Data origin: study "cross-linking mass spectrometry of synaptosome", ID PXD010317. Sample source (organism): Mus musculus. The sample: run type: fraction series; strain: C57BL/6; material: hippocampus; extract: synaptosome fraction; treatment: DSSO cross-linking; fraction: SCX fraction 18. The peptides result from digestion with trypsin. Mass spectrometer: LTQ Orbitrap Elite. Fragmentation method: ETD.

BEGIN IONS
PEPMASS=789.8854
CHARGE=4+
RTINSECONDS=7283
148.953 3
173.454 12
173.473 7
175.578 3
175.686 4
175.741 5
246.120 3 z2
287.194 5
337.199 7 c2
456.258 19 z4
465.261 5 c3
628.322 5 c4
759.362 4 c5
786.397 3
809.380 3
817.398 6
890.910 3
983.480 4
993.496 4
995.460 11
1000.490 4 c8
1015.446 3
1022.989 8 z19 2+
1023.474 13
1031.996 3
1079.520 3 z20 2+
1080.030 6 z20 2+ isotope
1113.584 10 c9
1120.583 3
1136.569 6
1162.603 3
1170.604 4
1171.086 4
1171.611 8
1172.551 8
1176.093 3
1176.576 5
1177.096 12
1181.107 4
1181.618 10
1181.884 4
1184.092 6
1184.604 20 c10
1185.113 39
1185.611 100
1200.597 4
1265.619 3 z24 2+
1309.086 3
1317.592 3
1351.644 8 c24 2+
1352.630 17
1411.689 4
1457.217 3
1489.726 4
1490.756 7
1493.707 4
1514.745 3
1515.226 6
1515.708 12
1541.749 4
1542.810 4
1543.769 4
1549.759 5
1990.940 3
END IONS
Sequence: YRQYMAGLLAPPYGVMETGSNNDRIPDK, highly likely, 90%
Modified residues: none
Calculated mass: 3155.5168 Da
Error: -1.4 ppm
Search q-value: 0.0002
Source protein: Rap guanine nucleotide exchange factor 4 (Rapgef4, Q9EQZ6)
Protein positions: 150-177
Protein's organism: Mus musculus
Neutral mass: 3155.512 Da